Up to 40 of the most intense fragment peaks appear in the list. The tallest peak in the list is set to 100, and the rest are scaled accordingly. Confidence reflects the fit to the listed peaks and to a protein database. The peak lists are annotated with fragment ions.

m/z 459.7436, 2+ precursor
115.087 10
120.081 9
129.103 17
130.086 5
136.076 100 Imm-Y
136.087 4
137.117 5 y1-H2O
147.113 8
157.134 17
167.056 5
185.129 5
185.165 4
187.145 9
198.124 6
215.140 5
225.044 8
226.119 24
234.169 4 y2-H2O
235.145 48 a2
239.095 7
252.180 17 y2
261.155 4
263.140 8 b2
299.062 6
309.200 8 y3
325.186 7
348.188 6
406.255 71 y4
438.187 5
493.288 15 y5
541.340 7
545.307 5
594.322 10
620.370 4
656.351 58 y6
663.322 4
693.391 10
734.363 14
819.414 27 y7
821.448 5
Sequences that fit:
- VYYSPGPK[Label:13C(6)15N(2)] (99%)
Mods: a heavy SILAC label on K8
Elemental formula: C38[13C]6H63N7[15N]2O12
Monoisotopic mass: 917.4738 Da
Matched intensity: 61%
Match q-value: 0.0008
Neutral mass: 917.473 Da

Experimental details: The sample is from Homo sapiens. Quantitative proteomic characterization of stomach (gastric) cancer cell lines using a SILAC-labelled reference proteome as an internal standard. Several gastric cancer cell lines (SNU-1, SNU-5, SNU-16, MKN-45, MKN-74) were analysed with replicates and peptide fractionation. Sample conditions: strain: MKN-74; material: cells; health: stomach cancer; fraction: fraction 7. Proteins were cut into peptides with trypsin. Instrument = Q Exactive; fragmentation = HCD.